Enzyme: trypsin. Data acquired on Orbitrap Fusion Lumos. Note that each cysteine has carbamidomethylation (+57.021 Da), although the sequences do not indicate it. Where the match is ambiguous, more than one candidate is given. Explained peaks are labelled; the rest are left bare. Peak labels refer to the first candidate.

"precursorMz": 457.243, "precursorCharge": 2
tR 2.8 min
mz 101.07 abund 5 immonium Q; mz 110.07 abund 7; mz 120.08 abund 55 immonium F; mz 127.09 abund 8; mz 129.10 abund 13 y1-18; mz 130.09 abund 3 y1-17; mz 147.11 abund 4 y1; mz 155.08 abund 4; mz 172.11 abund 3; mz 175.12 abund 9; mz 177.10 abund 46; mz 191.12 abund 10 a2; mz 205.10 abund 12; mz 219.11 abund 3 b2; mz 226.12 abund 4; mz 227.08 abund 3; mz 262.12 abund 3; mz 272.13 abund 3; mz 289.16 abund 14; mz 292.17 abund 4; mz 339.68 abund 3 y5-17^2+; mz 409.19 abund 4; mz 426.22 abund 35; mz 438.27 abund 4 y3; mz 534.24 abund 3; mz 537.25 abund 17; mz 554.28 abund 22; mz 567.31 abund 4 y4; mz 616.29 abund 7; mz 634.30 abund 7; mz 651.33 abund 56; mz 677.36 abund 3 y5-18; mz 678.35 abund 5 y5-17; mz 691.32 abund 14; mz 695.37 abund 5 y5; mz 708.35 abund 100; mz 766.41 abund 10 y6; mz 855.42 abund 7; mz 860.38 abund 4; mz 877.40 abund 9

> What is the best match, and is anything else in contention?
FAQEYKK
Confidence: near certain
Competing matches: none

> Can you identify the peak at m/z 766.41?
The m/z 766.41 peak is y6, meaning the last 6 residues (AQEYKK), charge 1+.

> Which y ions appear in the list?
y1, y3, y4, y5 and y6.

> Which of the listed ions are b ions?
b2.